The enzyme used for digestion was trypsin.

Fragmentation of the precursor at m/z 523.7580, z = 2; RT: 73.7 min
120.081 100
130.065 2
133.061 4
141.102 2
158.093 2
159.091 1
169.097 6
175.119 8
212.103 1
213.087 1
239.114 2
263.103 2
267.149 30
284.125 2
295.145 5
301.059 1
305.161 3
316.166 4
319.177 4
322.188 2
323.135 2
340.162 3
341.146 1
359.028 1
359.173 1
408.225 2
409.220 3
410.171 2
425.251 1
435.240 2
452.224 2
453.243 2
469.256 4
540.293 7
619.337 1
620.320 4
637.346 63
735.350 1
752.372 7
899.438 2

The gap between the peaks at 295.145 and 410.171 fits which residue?
The gap amounts to 115.026; the matching residue is aspartate (D) at residue mass 115.027.

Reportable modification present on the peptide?
No modification to report.

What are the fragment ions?
175.119 is y1, 322.188 is y2, 469.256 is y3, 540.293 is y4, 637.346 is y5, 319.177 is y5 2+, 752.372 is y6, 899.438 is y7, 295.145 is b2, 410.171 is b3, 158.093 is y1-NH3, 305.161 is y2-NH3, 452.224 is y3-NH3, 620.320 is y5-NH3, 735.350 is y6-NH3, 267.149 is a2, 141.102 is PA-CO internal, 169.097 is PA internal, 213.087 is DP internal, 263.103 is FD internal, 284.125 is DPA internal, 316.166 is PAF internal, 120.081 is imm F

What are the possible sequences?
- FFDPAFFR (99%)

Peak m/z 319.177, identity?
At m/z 319.177: y5 2+, corresponding to the last 5 residues (PAFFR), charge 2+.

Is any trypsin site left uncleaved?
Missed cleavages: none.

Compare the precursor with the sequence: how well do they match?
Compared with the calculated m/z (523.7584), the error amounts to -0.7 ppm.